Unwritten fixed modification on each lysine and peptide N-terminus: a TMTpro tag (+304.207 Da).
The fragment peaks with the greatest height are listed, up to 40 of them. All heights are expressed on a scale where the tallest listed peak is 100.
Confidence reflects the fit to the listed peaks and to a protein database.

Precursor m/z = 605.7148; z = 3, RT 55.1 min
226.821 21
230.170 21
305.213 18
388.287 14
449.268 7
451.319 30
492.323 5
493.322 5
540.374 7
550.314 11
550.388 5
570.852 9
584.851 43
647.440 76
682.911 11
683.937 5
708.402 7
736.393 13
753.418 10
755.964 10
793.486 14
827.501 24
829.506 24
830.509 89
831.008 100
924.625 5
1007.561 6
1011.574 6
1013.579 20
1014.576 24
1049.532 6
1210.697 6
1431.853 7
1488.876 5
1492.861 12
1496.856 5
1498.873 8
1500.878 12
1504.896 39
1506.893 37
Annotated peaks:
* 451.319 = y1 +K
* 550.388 = y2 +V
* 647.440 = y3 +P
* 540.374 = y4(2+) +K
* 683.937 = y6(2+) +TW
* 449.268 = b2 +GS
* 550.314 = b3 +T
* 736.393 = b4 +W
* 584.851 = b5(2+) +K
* 682.911 = b7(2+) +PV
* 708.402 = a4
* 305.213 = tag ion
Best match: GSTWKPVK
Probability: 99%
Elemental formula: C66[13C]21H142N14[15N]6O20 | Calculated monoisotopic mass: 1814.1236 Da | Precursor mass error: -0.6 ppm | Explained intensity: 30% | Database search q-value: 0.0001 | Protein: Uncharacterized protein (Bd2356, Q6MKN2) | Residues: 17-24 | Order not shown by the fragments: G1-S2

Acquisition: The sample was prepared from Bdellovibrio bacteriovorus HD100. The peptides result from digestion with trypsin. Source instrument: Orbitrap Fusion Lumos.